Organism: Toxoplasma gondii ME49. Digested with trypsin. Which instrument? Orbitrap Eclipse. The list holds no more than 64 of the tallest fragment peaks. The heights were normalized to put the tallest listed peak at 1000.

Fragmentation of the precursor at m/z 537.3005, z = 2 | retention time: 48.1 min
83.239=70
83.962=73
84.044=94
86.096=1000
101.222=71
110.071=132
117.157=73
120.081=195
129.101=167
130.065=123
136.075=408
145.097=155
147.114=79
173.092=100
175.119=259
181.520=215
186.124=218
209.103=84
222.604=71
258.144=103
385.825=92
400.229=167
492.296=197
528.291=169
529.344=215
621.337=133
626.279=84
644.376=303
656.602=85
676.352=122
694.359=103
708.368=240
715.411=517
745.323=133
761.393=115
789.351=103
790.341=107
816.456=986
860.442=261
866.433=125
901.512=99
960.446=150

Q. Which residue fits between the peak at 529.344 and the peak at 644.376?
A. The two peaks differ by 115.032; this matches aspartate (D), residue mass 115.027.

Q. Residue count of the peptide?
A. 10 residues in total.

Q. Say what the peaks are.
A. 175.119 = y1 | 529.344 = y4 | 644.376 = y5 | 715.411 = y6 | 816.456 = y7 | 258.144 = b3 | 528.291 = parent-H2O 2+ | 145.097 = internal TA-CO | 173.092 = internal TA | 84.044 = immonium Q-NH3 | 86.096 = immonium L/I

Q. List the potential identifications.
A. SGITADQIIR
Probability correct: 0.99
Looks chimeric with: VPASSTTTSASEGIFR [z=3] - 492.296 = y4 | 621.337 = y5 | 708.368 = y6 | 866.433 = y8